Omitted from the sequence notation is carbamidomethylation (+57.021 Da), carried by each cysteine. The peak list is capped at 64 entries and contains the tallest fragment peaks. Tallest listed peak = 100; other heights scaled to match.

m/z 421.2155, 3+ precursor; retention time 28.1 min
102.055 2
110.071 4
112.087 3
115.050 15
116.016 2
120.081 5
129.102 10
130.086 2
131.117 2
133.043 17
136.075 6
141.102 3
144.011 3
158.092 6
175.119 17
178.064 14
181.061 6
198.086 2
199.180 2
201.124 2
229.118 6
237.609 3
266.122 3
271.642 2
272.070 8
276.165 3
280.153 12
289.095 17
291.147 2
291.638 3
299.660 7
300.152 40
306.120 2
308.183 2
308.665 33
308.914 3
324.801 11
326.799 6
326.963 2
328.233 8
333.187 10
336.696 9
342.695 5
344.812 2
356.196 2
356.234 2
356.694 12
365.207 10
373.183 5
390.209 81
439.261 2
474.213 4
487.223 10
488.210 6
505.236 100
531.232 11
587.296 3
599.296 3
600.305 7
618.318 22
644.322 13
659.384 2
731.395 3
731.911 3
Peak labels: imm R-NH3 at 112.09, int GG at 115.05, a1+ at 133.04, y1-NH3+ at 158.09, y1+ at 175.12, int LD-CO at 201.12, int LD at 229.12, b3++ at 266.12, b2-NH3+ at 272.07, y2+ at 276.17, b2+ at 289.10, y3+ at 333.19, y4-NH3+ at 373.18, y4+ at 390.21, y5-H2O+ at 487.22, y5-NH3+ at 488.21, y5+ at 505.24, b3+ at 531.23, y6-H2O+ at 600.31, y6+ at 618.32, b4+ at 644.32, y7+ at 731.40
Match: CQK(gg)LLDGGTR
Match confidence: 99%
Modifications: a diglycine remnant of ubiquitin on K3; Elemental formula: C50H88N18O18S; Explained intensity: 58%; Bond coverage: 8 of 9; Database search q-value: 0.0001; Source protein: Ribonuclease P protein subunit p20 (Pop7, Q9DCH2); Protein positions: 52-61; Observed mass: 1260.625 Da

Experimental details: Species of origin: Mus musculus. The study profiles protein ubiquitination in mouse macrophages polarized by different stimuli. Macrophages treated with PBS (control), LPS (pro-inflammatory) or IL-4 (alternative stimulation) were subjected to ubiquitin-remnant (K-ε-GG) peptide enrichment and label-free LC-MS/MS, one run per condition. Sample details: material: macrophages; treatment: interleukin-4; extract: K-ε-GG ubiquitin remnant peptide enrichment. Digestion protease: trypsin. Mass spectrometer Q Exactive, fragmentation HCD.